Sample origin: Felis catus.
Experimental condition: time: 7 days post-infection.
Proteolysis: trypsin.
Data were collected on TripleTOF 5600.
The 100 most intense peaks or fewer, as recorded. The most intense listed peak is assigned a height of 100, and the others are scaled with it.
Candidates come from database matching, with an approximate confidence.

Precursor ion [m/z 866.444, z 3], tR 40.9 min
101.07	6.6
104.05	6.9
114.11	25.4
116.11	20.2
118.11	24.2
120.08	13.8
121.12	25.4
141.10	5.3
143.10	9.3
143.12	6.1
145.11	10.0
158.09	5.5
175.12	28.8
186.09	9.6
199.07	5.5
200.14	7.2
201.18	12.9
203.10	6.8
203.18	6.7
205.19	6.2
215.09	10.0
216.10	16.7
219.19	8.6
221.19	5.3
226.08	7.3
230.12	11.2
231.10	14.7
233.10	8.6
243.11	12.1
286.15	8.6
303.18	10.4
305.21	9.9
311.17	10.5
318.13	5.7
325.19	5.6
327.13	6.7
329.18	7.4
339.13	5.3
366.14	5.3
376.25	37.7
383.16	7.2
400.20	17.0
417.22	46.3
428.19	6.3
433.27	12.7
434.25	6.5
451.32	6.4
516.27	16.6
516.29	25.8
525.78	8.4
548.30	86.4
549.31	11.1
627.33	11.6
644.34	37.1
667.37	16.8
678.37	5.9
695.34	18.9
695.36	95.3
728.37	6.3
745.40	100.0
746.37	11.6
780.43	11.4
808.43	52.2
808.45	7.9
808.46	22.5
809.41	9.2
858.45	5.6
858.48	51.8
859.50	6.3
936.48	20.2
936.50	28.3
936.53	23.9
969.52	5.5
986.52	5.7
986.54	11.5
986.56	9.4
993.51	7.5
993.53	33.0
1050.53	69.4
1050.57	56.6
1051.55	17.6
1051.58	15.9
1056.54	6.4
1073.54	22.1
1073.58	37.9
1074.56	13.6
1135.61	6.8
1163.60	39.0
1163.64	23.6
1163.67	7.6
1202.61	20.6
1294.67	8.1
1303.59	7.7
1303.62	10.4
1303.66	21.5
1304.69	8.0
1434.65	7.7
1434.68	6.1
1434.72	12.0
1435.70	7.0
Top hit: [+304.2054]-AGDFLQGGIMTESQITQVNQR
Confidence: very high, 99%
PTMs: an iTRAQ 8-plex tag on the N-terminus | Monoisotopic mass: 2596.3222 Da | Bond coverage: 20 of 20 | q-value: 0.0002 | Protein: Acyl-coenzyme A oxidase (ACOX1, A0ABI8AGI4) | Measured neutral mass: 2596.310 Da | Residues the ladder does not order: none
Interpreted peaks:
| m/z | ion |
|---|---|
| 175.12 | y1 |
| 303.18 | y2 |
| 417.22 | y3 |
| 516.29 | y4 |
| 644.34 | y5 |
| 745.40 | y6 |
| 858.48 | y7 |
| 986.54 | y8 |
| 1073.58 | y9 |
| 1202.61 | y10 |
| 1303.66 | y11 |
| 1434.68 | y12 |
| 376.25 | b1 |
| 433.27 | b2 |
| 548.30 | b3 |
| 695.36 | b4 |
| 808.45 | b5 |
| 936.50 | b6 |
| 993.53 | b7 |
| 1050.57 | b8 |
| 1163.64 | b9 |
| 1294.67 | b10 |
| 158.09 | y1-NH3 |
| 286.15 | y2-NH3 |
| 400.20 | y3-NH3 |
| 627.33 | y5-NH3 |
| 728.37 | y6-NH3 |
| 969.52 | y8-NH3 |
| 1056.54 | y9-NH3 |
| 667.37 | a4 |
| 186.09 | QG internal |
| 203.10 | TE-CO internal |
| 215.09 | MT-H2O internal |
| 216.10 | SQ internal |
| 230.12 | TQ internal |
| 231.10 | TE internal |
| 233.10 | MT internal |
| 243.11 | NQ internal |
| 311.17 | SQI-H2O internal |
| 318.13 | TES internal |
| 329.18 | SQI internal |
| 101.07 | Imm-Q |
| 104.05 | Imm-M |
| 114.11 | tag reporter |
| 116.11 | tag reporter |
| 118.11 | tag reporter |
| 121.12 | tag reporter |
| 1051.58 | b8 isotope |